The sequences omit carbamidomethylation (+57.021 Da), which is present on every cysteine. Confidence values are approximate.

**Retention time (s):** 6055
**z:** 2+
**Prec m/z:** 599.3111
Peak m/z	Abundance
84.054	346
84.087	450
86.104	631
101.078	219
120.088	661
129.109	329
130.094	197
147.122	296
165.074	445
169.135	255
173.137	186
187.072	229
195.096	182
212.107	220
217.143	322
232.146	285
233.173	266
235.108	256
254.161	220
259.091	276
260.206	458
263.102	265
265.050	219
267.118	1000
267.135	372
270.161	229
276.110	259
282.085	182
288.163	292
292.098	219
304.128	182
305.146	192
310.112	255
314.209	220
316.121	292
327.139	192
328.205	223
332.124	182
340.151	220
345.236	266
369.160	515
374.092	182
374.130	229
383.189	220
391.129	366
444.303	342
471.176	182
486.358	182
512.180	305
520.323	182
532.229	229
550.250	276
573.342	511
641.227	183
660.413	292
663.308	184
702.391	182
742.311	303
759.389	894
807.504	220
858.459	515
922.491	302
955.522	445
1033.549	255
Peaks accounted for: 260.206 = y2 +LK, 486.358 = y4 +LL, 660.413 = y6 +SS, 807.504 = y7 +F, 922.491 = y8 +D, 276.110 = b2 +M(ox)Q, 391.129 = b3 +D, 1033.549 = y9-NH3, 212.107 = b2-CH4SO, 374.092 = b3-NH3
Possible sequences:
  M(ox)QDFSSLLLK, good, 90%
Calculated monoisotopic mass: 1196.6111 Da
Share of listed intensity explained: 14%
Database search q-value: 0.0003
Residues whose order the peaks leave open: M1-Q2, L9-K10

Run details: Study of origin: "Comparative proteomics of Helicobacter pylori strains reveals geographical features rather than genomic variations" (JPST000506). Sample conditions: organism: Helicobacter pylori. Protease used: trypsin.